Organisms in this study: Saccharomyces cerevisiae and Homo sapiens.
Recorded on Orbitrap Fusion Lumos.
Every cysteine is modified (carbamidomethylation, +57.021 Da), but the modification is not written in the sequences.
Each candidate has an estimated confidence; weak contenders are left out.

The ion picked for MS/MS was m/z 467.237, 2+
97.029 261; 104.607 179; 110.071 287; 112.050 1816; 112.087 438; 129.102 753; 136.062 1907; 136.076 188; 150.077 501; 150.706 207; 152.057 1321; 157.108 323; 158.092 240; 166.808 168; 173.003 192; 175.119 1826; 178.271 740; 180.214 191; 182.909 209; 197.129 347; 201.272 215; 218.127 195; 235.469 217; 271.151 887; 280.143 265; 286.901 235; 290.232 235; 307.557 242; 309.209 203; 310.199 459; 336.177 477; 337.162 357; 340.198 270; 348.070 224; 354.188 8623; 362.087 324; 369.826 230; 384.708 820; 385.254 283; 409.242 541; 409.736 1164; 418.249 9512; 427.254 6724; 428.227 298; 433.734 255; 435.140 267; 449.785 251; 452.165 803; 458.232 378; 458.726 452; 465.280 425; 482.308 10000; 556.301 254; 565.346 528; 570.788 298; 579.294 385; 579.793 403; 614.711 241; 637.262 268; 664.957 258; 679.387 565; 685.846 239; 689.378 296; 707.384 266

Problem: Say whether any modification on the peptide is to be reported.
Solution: Yes, it is modified: phosphorylation on T3.

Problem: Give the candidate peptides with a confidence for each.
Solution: {"RNT[Phospho]PPLR": "99%"}

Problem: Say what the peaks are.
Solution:
| m/z | ion |
|---|---|
| 112.087 | immonium R-NH3 |
| 157.108 | y1-H2O |
| 158.092 | y1-NH3 |
| 175.119 | y1 |
| 271.151 | b2 |
| 340.198 | y6-H3PO4++ |
| 354.188 | b3-H3PO4 |
| 385.254 | y3 |
| 418.249 | precursor-H3PO4++ |
| 435.140 | b3-NH3 |
| 452.165 | b3 |
| 458.232 | precursor-H2O++ |
| 458.726 | precursor-NH3++ |
| 465.280 | y4-NH3 |
| 482.308 | y4 |
| 565.346 | y5-H3PO4 |
| 679.387 | y6-H3PO4 |

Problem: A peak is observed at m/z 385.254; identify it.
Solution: m/z 385.254 represents y3, namely the last 3 residues (PLR), charge 1+.

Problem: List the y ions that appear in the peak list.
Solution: y1, y3 and y4.

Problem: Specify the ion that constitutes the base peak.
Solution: m/z 482.308, ion y4, the last 4 residues (PPLR), charge 1+.

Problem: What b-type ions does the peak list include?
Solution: b2 and b3.